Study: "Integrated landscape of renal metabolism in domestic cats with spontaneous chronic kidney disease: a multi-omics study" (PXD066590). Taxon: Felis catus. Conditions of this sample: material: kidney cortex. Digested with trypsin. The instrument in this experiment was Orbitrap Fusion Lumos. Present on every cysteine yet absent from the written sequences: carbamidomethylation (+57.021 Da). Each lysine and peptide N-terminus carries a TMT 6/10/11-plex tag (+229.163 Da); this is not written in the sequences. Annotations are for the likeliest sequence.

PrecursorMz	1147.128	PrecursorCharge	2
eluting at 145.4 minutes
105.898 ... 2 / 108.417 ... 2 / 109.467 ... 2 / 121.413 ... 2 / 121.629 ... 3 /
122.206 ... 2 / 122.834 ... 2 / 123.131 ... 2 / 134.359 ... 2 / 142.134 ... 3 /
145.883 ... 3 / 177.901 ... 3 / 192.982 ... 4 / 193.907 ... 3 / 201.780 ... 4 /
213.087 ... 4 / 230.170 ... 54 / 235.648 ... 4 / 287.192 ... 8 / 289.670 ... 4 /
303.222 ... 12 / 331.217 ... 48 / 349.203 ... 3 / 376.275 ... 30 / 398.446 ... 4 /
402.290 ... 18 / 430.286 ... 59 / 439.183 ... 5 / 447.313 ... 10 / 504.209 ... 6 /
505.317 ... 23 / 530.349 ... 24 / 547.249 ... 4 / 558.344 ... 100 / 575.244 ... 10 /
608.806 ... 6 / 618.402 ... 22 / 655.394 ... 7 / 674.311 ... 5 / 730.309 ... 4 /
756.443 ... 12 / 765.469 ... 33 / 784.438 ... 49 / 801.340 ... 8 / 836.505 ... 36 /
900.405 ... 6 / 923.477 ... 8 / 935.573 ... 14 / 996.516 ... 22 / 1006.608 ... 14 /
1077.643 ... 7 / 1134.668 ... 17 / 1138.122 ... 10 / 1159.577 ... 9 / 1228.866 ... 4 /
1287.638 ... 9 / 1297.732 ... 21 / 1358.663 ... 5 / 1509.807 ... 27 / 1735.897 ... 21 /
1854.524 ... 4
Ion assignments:
mz,ion
213.087,int PD
230.170,intact tag
303.222,a1
331.217,b1
376.275,y1
402.290,a2
430.286,b2
439.183,int PEPD
504.209,int PDYGA
505.317,y2
530.349,a3
558.344,b3
575.244,int PDYGAA
618.402,y3
655.394,b4
756.443,a5
765.469,y4
784.438,b5
836.505,y5
923.477,y15-H2O 2+
935.573,y6
996.516,b7
1006.608,y7
1077.643,y8
1134.668,y9
1138.122,prec-H2O 2+
1159.577,b8
1287.638,b10
1297.732,y10
1358.663,b11
1509.807,y12
1735.897,y14
Proposed sequence: TVQPEPDYGAAVAFLEK, very high
PTMs: only the fixed ones
Elemental formula: C100[13C]8H167N21[15N]2O31
Calculated mass: 2292.2407 Da
Cleavages seen: 15 of 16
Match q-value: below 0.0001
From protein: N-acyl-aliphatic-L-amino acid amidohydrolase (GFUS, A0ABI8A0W7)
Organism: Felis catus
Measured neutral mass: 2292.241 Da
Order not shown by the fragments: P6-D7